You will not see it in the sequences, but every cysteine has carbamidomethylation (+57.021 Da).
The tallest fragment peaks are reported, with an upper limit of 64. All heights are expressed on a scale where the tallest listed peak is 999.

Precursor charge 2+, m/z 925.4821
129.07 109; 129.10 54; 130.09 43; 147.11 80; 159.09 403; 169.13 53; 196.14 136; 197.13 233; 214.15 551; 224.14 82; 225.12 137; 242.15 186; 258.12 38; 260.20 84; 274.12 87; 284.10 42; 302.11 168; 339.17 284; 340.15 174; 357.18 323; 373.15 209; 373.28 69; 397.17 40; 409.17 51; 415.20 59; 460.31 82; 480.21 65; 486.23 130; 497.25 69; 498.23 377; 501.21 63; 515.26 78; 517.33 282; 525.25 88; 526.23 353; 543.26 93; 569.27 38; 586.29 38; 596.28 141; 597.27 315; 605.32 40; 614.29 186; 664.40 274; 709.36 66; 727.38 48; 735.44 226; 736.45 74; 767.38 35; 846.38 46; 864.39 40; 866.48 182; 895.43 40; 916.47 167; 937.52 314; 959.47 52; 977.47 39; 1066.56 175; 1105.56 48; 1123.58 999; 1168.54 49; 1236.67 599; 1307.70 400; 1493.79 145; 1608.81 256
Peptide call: QIDWALGEAMAFGSLLK
Estimated probability: 0.99
Formula: C85H132N20O24S; Mass error: +2.8 ppm; Matched intensity: 85%; Cleavages seen: 15 of 16; Observed mass: 1848.950 Da
Fragment matches: y1-H2O = 129.10, y1-NH3 = 130.09, y1 = 147.11, immonium W = 159.09, a2 = 214.15, b2-H2O = 224.14, b2-NH3 = 225.12, b2 = 242.15, int WA = 258.12, y2 = 260.20, int DW-CO = 274.12, int DW = 302.11, b3-H2O = 339.17, b3-NH3 = 340.15, b3 = 357.18, int DWA = 373.15, y3 = 373.28, int IDW = 415.20, y4 = 460.31, int IDWA = 486.23, a4 = 515.26, y5 = 517.33, b4-H2O = 525.25, b4-NH3 = 526.23, b4 = 543.26, a5 = 586.29, b5-H2O = 596.28, b5-NH3 = 597.27, b5 = 614.29, y6 = 664.40, b6-H2O = 709.36, b6 = 727.38, y7 = 735.44, b7-NH3 = 767.38, y8 = 866.48, b8-H2O = 895.43, prec-H2O²⁺ = 916.47, y9 = 937.52, y10 = 1066.56, y11-H2O = 1105.56, y11 = 1123.58, b11-H2O = 1168.54, y12 = 1236.67, y13 = 1307.70, y14 = 1493.79, y15 = 1608.81

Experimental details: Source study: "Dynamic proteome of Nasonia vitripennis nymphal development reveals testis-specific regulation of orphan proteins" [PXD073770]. The sample is from Nasonia vitripennis. Digestion of the proteins employed trypsin. The measurements were made on Q Exactive HF.